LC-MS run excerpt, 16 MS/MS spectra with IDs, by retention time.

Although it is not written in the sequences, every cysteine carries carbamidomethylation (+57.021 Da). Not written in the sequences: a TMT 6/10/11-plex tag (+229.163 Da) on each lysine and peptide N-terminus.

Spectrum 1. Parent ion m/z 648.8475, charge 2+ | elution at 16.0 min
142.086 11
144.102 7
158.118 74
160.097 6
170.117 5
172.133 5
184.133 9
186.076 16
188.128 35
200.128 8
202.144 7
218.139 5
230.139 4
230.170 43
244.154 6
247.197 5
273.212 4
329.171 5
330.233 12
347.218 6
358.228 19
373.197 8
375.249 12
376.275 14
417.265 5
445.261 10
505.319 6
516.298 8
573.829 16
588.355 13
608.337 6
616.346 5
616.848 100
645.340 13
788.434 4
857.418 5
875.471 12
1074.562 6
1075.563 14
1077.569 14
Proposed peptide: QSAEM(ox)EK
Confidence: high
Mods: oxidation on M5
Elemental formula: C48[13C]8H95N11[15N]2O19S
Calculated monoisotopic mass: 1295.6797 Da
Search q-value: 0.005
Neutral mass: 1295.680 Da
Peak annotations: 376.275 (y1+), 505.319 (y2+), 358.228 (b1+), 445.261 (b2+), 516.298 (b3+), 645.340 (b4+), 588.355 (y3-CH4SO+), 788.434 (y5-CH4SO+), 875.471 (y6-CH4SO+), 857.418 (b6-CH4SO+), 330.233 (a1+), 417.265 (a2+), 616.848 (precursor-CH4SO++), 230.170 (tag ion)

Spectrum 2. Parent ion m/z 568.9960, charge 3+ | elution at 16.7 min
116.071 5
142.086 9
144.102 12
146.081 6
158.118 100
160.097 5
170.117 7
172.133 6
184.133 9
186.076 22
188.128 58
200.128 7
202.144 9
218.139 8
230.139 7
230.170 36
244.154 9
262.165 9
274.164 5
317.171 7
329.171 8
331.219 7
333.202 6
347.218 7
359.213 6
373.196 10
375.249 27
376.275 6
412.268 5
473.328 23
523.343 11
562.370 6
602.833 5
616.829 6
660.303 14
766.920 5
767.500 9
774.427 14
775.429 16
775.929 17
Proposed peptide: EGEDKSQPK
Confidence: fairly high
Mods: only the fixed ones
Elemental formula: C65[13C]12H128N15[15N]3O24
Calculated monoisotopic mass: 1703.9662 Da
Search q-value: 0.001
Taxon: Mus musculus
Neutral mass: 1703.966 Da
Peak annotations: 376.275 (y1+), 473.328 (y2+), 523.343 (y5++), 359.213 (b1+), 660.303 (b4+), 616.829 (b7++), 331.219 (a1+), 230.170 (tag ion)

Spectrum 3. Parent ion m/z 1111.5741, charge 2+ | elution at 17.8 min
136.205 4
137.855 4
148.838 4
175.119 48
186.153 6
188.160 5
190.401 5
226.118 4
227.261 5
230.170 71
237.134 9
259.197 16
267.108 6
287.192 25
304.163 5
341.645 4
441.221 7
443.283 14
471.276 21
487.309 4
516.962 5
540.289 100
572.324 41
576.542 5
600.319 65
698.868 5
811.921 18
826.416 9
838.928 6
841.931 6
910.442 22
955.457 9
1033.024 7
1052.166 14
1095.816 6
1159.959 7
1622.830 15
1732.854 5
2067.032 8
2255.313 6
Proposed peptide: GPSEPEEKPASDVHER
Confidence: high
Mods: only the fixed ones
Elemental formula: C89[13C]8H154N24[15N]2O33
Calculated monoisotopic mass: 2221.1381 Da
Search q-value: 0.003
Taxon: Mus musculus
Neutral mass: 2221.134 Da
Peak annotations: 175.119 (y1+), 304.163 (y2+), 441.221 (y3+), 540.289 (y4+), 910.442 (y8+), 698.868 (y10++), 1622.830 (y12+), 811.921 (y12++), 287.192 (b1+), 471.276 (b3+), 600.319 (b4+), 826.416 (b6+), 955.457 (b7+), 841.931 (b12++), 259.197 (a1+), 443.283 (a3+), 572.324 (a4+), 237.134 (int. VH), 267.108 (int. HE), 487.309 (int. EK), 230.170 (tag ion)

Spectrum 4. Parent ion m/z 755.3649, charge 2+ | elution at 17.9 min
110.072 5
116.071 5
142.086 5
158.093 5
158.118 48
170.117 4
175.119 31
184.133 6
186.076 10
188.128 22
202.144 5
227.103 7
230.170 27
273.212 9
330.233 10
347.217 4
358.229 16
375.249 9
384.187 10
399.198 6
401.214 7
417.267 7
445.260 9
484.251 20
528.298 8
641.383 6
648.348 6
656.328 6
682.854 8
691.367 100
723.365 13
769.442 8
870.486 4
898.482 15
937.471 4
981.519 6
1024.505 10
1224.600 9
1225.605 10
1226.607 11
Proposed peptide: QSM(ox)LQEM(ox)PER
Confidence: fairly high
Mods: oxidation on M3 and oxidation on M7
Elemental formula: C58[13C]4H105N16[15N]O22S2
Calculated monoisotopic mass: 1508.7166 Da
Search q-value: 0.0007
Taxon: Mus musculus
Neutral mass: 1508.715 Da
Peak annotations: 175.119 (y1+), 401.214 (y3+), 358.229 (b1+), 445.260 (b2+), 158.093 (y1-NH3+), 384.187 (y3-NH3+), 484.251 (y4-CH4SO+), 528.298 (b3-CH4SO+), 641.383 (b4-CH4SO+), 769.442 (b5-CH4SO+), 898.482 (b6-CH4SO+), 330.233 (a1+), 417.267 (a2+), 723.365 (precursor-CH4SO++), 230.170 (tag ion)

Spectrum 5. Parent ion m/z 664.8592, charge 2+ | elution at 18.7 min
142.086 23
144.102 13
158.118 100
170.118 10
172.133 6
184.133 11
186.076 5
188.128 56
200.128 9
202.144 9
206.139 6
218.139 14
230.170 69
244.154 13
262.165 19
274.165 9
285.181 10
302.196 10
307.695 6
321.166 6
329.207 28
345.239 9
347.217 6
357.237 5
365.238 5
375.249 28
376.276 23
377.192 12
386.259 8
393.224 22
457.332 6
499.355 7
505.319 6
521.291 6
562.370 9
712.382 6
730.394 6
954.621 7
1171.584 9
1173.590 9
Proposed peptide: YQSSEEK
Confidence: fairly high
Mods: only the fixed ones
Elemental formula: C52[13C]8H95N11[15N]2O20
Calculated monoisotopic mass: 1327.7025 Da
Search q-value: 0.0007
Taxon: Mus musculus
Neutral mass: 1327.704 Da
Peak annotations: 376.276 (y1+), 505.319 (y2+), 521.291 (b2+), 365.238 (a1+), 230.170 (tag ion)

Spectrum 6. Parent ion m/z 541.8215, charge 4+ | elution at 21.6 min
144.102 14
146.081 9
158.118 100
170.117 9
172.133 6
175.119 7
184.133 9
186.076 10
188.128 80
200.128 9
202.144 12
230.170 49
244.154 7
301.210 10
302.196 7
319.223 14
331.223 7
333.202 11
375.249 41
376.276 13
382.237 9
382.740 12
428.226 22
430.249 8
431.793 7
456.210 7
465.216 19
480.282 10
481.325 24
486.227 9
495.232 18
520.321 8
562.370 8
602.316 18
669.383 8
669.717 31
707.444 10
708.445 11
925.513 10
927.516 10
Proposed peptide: AEGKDEDVKEK
Confidence: fairly high
Mods: only the fixed ones
Elemental formula: C83[13C]16H166N18[15N]4O30
Calculated monoisotopic mass: 2163.2558 Da
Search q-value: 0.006
Taxon: Mus musculus
Neutral mass: 2163.257 Da
Peak annotations: 376.276 (y1+), 431.793 (y3++), 481.325 (y4++), 301.210 (b1+), 430.249 (b2+), 480.282 (b5++), 602.316 (b7++), 244.154 (y2-H2O++), 230.170 (tag ion)

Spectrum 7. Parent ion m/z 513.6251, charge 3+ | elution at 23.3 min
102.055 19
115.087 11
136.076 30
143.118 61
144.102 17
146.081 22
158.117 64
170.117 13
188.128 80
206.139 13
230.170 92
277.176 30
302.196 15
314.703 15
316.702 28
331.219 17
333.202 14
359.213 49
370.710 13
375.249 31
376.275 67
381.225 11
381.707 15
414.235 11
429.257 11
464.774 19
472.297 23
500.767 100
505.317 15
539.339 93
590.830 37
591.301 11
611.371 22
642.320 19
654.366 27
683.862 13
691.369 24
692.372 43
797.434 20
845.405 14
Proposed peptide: EIREGADYK
Confidence: high
Mods: only the fixed ones
Elemental formula: C62[13C]8H113N15[15N]2O21
Calculated monoisotopic mass: 1537.8506 Da
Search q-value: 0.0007
Taxon: Mus musculus
Neutral mass: 1537.853 Da
Peak annotations: 376.275 (y1+), 539.339 (y2+), 654.366 (y3+), 590.830 (y8++), 359.213 (b1+), 472.297 (b2+), 314.703 (b3++), 500.767 (b7++), 611.371 (b3-NH3+), 370.710 (b4-NH3++), 797.434 (b5-NH3+), 331.219 (a1+), 102.055 (imm(E)), 136.076 (imm(Y)), 230.170 (tag ion)

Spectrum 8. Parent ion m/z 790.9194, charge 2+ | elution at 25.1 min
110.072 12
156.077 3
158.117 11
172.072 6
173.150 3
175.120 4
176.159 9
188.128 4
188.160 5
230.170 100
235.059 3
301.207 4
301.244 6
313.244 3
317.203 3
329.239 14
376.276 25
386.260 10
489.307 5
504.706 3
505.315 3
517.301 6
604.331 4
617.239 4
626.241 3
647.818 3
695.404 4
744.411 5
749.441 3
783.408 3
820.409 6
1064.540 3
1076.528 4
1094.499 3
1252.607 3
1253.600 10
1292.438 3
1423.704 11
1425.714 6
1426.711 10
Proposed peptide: VGMSSEQQEK
Confidence: high
Mods: only the fixed ones
Elemental formula: C60[13C]8H115N15[15N]2O23S
Calculated monoisotopic mass: 1579.8282 Da
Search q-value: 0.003
Taxon: Mus musculus
Neutral mass: 1579.824 Da
Peak annotations: 376.276 (y1+), 505.315 (y2+), 1064.540 (y7+), 1252.607 (y9+), 329.239 (b1+), 386.260 (b2+), 517.301 (b3+), 604.331 (b4+), 820.409 (b6+), 1076.528 (b8+), 744.411 (y4-NH3+), 301.244 (a1+), 489.307 (a3+), 230.170 (tag ion)

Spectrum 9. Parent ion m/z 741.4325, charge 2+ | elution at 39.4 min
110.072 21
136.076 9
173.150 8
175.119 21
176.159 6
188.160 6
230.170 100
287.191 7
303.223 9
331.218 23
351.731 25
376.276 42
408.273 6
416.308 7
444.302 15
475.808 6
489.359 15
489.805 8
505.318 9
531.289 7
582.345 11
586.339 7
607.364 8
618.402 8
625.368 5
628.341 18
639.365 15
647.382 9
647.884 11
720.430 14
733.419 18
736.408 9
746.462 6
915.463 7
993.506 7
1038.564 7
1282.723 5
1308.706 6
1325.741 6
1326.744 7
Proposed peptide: TIYEQELK
Confidence: high
Mods: only the fixed ones
Elemental formula: C62[13C]8H114N12[15N]2O20
Calculated monoisotopic mass: 1480.8543 Da
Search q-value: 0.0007
Neutral mass: 1480.850 Da
Peak annotations: 376.276 (y1+), 489.359 (y2+), 618.402 (y3+), 746.462 (y4+), 1038.564 (y6+), 331.218 (b1+), 444.302 (b2+), 607.364 (b3+), 736.408 (b4+), 993.506 (b6+), 303.223 (a1+), 416.308 (a2+), 136.076 (imm(Y)), 230.170 (tag ion)

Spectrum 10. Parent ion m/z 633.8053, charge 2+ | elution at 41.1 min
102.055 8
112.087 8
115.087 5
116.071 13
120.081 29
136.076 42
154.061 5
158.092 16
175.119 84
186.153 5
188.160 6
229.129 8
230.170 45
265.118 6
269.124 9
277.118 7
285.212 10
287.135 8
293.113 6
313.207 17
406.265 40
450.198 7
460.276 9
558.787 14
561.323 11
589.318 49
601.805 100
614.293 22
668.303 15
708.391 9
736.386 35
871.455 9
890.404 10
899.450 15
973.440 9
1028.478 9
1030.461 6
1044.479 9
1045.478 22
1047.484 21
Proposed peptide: M(ox)FEFYER
Confidence: high
Mods: oxidation on M1
Elemental formula: C56[13C]4H84N11[15N]O16S
Calculated monoisotopic mass: 1265.5954 Da
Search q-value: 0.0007
Taxon: Mus musculus
Neutral mass: 1265.596 Da
Peak annotations: 175.119 (y1+), 614.293 (y4+), 890.404 (y6+), 158.092 (y1-NH3+), 287.135 (y2-NH3+), 450.198 (y3-NH3+), 460.276 (b2-CH4SO+), 589.318 (b3-CH4SO+), 736.386 (b4-CH4SO+), 899.450 (b5-CH4SO+), 601.805 (precursor-CH4SO++), 102.055 (imm(E)), 112.087 (imm(R-NH3)), 120.081 (imm(F)), 136.076 (imm(Y)), 230.170 (tag ion)

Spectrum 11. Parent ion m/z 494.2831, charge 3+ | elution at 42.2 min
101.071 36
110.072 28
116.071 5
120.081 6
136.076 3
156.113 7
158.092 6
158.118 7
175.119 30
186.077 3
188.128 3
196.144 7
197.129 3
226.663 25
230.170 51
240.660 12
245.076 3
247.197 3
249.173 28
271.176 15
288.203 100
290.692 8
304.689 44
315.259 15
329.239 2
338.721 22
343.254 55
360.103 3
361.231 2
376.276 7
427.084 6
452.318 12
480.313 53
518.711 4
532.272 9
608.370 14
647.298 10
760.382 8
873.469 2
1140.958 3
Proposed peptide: LHQLLDEDLR
Confidence: high
Mods: only the fixed ones
Elemental formula: C62[13C]4H110N17[15N]O20
Calculated monoisotopic mass: 1479.8248 Da
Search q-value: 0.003
Taxon: Mus musculus
Neutral mass: 1479.827 Da
Peak annotations: 175.119 (y1+), 288.203 (y2+), 532.272 (y4+), 647.298 (y5+), 760.382 (y6+), 873.469 (y7+), 343.254 (b1+), 480.313 (b2+), 240.660 (b2++), 608.370 (b3+), 304.689 (b3++), 361.231 (b4++), 158.092 (y1-NH3+), 271.176 (y2-NH3+), 315.259 (a1+), 452.318 (a2+), 245.076 (int. DE), 360.103 (int. DED), 101.071 (imm(Q)), 110.072 (imm(H)), 230.170 (tag ion)

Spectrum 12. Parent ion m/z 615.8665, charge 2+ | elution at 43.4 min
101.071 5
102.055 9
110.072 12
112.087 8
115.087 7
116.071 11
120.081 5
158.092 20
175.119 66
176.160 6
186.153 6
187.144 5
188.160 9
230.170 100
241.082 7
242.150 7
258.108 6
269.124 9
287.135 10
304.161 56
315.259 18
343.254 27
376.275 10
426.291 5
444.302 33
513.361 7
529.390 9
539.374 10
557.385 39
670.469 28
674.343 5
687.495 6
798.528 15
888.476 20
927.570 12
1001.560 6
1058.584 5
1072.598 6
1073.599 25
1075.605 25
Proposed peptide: LTILQEER
Confidence: high
Mods: only the fixed ones
Elemental formula: C51[13C]4H96N13[15N]O17
Calculated monoisotopic mass: 1229.7182 Da
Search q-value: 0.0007
Taxon: Mus musculus
Neutral mass: 1229.718 Da
Peak annotations: 175.119 (y1+), 304.161 (y2+), 674.343 (y5+), 888.476 (y7+), 343.254 (b1+), 444.302 (b2+), 557.385 (b3+), 670.469 (b4+), 798.528 (b5+), 927.570 (b6+), 158.092 (y1-NH3+), 287.135 (y2-NH3+), 426.291 (b2-H2O+), 539.374 (b3-H2O+), 315.259 (a1+), 529.390 (a3+), 242.150 (int. LQ), 258.108 (int. QE), 101.071 (imm(Q)), 102.055 (imm(E)), 112.087 (imm(R-NH3)), 230.170 (tag ion)

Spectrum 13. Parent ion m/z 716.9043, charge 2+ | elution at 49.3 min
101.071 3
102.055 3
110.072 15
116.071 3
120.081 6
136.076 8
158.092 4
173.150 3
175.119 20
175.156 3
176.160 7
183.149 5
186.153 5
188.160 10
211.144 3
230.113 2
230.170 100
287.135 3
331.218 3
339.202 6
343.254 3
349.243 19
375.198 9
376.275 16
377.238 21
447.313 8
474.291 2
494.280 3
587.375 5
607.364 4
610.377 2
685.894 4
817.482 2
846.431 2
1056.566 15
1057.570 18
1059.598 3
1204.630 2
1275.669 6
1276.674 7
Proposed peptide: FPIQTLEAER
Confidence: high
Mods: only the fixed ones
Elemental formula: C62[13C]4H106N15[15N]O19
Calculated monoisotopic mass: 1431.7925 Da
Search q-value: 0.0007
Taxon: Mus musculus
Neutral mass: 1431.794 Da
Peak annotations: 175.119 (y1+), 375.198 (y3+), 846.431 (y7+), 1056.566 (y9+), 377.238 (b1+), 474.291 (b2+), 587.375 (b3+), 158.092 (y1-NH3+), 287.135 (y2-NH3+), 349.243 (a1+), 339.202 (int. PIQ), 101.071 (imm(Q)), 102.055 (imm(E)), 120.081 (imm(F)), 230.170 (tag ion), 1057.570 (y9+ isotope)

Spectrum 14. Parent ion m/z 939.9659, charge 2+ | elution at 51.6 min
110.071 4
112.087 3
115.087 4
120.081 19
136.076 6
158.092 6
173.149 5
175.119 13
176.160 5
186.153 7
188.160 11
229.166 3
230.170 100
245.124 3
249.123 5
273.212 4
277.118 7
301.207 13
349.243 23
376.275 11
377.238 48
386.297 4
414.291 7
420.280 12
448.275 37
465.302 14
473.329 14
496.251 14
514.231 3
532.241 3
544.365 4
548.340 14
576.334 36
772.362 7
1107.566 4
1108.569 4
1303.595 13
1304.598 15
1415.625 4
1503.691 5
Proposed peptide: FAQPGTFEFEYASR
Confidence: fairly high
Mods: only the fixed ones
Elemental formula: C85[13C]4H124N19[15N]O25
Calculated monoisotopic mass: 1877.9151 Da
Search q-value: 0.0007
Taxon: Mus musculus
Neutral mass: 1877.917 Da
Peak annotations: 175.119 (y1+), 496.251 (y4+), 772.362 (y6+), 1303.595 (y11+), 377.238 (b1+), 448.275 (b2+), 576.334 (b3+), 1107.566 (b8+), 158.092 (y1-NH3+), 245.124 (y2-NH3+), 349.243 (a1+), 420.280 (a2+), 548.340 (a3+), 249.123 (int. TF), 277.118 (int. FE), 532.241 (int. PGTFE), 112.087 (imm(R-NH3)), 120.081 (imm(F)), 136.076 (imm(Y)), 230.170 (tag ion), 1108.569 (b8+ isotope), 1304.598 (y11+ isotope)

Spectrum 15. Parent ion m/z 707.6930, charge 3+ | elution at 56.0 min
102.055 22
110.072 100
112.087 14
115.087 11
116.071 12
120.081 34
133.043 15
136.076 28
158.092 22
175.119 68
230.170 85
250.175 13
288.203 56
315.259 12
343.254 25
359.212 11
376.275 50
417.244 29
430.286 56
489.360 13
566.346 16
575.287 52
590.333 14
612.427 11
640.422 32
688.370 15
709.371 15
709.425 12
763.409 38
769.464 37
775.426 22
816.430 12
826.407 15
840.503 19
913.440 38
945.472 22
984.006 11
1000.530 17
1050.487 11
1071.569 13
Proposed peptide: LSPLEACAHSFFDELR
Confidence: high
Mods: only the fixed ones
Elemental formula: C92[13C]4H146N23[15N]O28S
Calculated monoisotopic mass: 2120.0564 Da
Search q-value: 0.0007
Taxon: Mus musculus
Neutral mass: 2120.057 Da
Peak annotations: 175.119 (y1+), 288.203 (y2+), 417.244 (y3+), 826.407 (y6+), 913.440 (y7+), 343.254 (b1+), 430.286 (b2+), 640.422 (b4+), 769.464 (b5+), 840.503 (b6+), 1000.530 (b7+), 1071.569 (b8+), 158.092 (y1-NH3+), 315.259 (a1+), 612.427 (a4+), 102.055 (imm(E)), 110.072 (imm(H)), 112.087 (imm(R-NH3)), 120.081 (imm(F)), 133.043 (imm(C(cam))), 230.170 (tag ion)

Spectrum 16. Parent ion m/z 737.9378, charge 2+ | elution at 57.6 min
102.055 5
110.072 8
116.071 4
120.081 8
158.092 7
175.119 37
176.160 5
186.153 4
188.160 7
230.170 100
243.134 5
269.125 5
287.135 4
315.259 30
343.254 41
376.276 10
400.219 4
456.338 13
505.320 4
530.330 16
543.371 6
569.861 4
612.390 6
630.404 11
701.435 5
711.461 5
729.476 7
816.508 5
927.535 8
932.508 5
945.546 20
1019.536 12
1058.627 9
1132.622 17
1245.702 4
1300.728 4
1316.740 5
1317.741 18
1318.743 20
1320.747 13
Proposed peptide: IISSVSELLER
Confidence: high
Mods: only the fixed ones
Elemental formula: C62[13C]4H116N15[15N]O21
Calculated monoisotopic mass: 1473.8605 Da
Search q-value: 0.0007
Neutral mass: 1473.861 Da
Peak annotations: 175.119 (y1+), 530.330 (y4+), 932.508 (y8+), 1019.536 (y9+), 1132.622 (y10+), 343.254 (b1+), 456.338 (b2+), 543.371 (b3+), 630.404 (b4+), 729.476 (b5+), 816.508 (b6+), 945.546 (b7+), 1058.627 (b8+), 158.092 (y1-NH3+), 287.135 (y2-NH3+), 400.219 (y3-NH3+), 612.390 (b4-H2O+), 711.461 (b5-H2O+), 927.535 (b7-H2O+), 315.259 (a1+), 243.134 (int. EL), 102.055 (imm(E)), 230.170 (tag ion)

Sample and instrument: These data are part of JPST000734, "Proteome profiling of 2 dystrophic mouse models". Source species: Mus musculus. Sample details: strain: C57BL/6 background; material: tibialis anterior muscle; health: mixed: healthy and Duchenne muscular dystrophy models; multiplexed genotypes: wild type, mdx, mdx52 (3 mice each); fraction: IEF fraction 56. Peptides were produced with trypsin as the protease. Instrument: Q Exactive, HCD.